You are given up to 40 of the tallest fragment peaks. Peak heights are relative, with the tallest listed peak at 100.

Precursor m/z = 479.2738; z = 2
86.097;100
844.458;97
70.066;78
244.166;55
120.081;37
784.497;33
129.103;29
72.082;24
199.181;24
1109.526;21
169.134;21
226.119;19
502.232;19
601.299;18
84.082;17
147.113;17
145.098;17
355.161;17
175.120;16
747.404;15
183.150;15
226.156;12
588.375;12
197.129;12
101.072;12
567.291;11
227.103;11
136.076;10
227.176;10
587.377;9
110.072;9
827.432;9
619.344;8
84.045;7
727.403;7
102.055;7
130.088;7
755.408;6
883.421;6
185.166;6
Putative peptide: LPQEFVPK (99%)
Modifications: none
Molecular formula: C46H72N10O12
Precursor mass error: -0.1 ppm
Matched intensity: 76%
Bond coverage: 5 of 7
Organism: Sordaria macrospora
Residues whose order the peaks leave open: E4-V6
Matched peaks: 86.097 -> imm. L/I; 844.458 -> y7; 70.066 -> imm. P; 244.166 -> y2; 120.081 -> imm. F; 129.103 -> y1-H2O; 72.082 -> imm. V; 169.134 -> int VP-CO; 226.119 -> int PQ; 502.232 -> int PQEF; 601.299 -> int PQEFV; 84.082 -> imm. K-NH3; 147.113 -> y1; 355.161 -> int PQE; 747.404 -> y6; 183.150 -> a2; 226.156 -> y2-H2O; 197.129 -> int VP; 101.072 -> imm. Q; 827.432 -> y7-NH3; 619.344 -> y5; 84.045 -> imm. E-H2O; 102.055 -> imm. E; 130.088 -> y1-NH3

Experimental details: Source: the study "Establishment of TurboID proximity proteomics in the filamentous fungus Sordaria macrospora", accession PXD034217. Taxonomy: Sordaria macrospora. Sample conditions: material: mycelium; medium: Sordaria Westergaard's medium with 50 nM biotin and 40 mg/L arginine; time: 4 days growth; treatment: biotin boost 10 µM, 30 min; extract: biotin affinity purification (Strep-Tactin). The proteins were cleaved with trypsin. The instrument used was Q Exactive HF. Note that fragments of known charge are reported as if singly charged.